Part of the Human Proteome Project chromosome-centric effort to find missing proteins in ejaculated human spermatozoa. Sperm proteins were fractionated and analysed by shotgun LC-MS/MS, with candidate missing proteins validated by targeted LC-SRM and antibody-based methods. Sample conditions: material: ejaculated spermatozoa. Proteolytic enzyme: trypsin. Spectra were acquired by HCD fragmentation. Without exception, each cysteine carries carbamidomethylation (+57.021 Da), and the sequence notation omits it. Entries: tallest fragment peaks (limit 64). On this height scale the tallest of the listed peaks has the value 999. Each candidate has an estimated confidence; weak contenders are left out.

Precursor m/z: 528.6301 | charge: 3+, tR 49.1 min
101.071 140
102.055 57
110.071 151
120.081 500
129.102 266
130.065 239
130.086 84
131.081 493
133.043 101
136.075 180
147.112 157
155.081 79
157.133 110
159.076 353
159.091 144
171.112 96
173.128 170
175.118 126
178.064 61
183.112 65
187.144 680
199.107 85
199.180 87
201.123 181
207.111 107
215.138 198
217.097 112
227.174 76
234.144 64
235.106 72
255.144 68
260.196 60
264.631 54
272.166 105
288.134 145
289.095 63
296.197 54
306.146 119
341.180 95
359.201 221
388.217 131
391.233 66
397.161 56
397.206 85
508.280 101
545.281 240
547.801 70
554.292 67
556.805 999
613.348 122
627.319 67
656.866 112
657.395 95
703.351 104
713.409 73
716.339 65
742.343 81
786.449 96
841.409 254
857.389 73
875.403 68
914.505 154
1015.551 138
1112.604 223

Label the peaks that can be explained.
y(1) at 147.11, y(2) at 234.14, y(4) at 388.22, y(6) at 657.40, y(7) at 786.45, y(8) at 914.51, y(9) at 1015.55, y(9)^2 at 508.28, y(10) at 1112.60, y(10)^2 at 556.81, y(11)^2 at 613.35, y(12)^2 at 656.87, y(13)^2 at 713.41, b(2) at 159.08, y(1)-H2O at 129.10, y(1)-NH3 at 130.09, y(10)-H2O^2 at 547.80, b(4)-H2O at 341.18, a(2) at 131.08, immonium Q at 101.07, immonium E at 102.06

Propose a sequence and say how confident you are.
SALSLPTQELRPGSK (prob. 0.99)

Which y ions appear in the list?
y1, y2, y4, y6, y7, y8, y9, y10, y11, y12 and y13.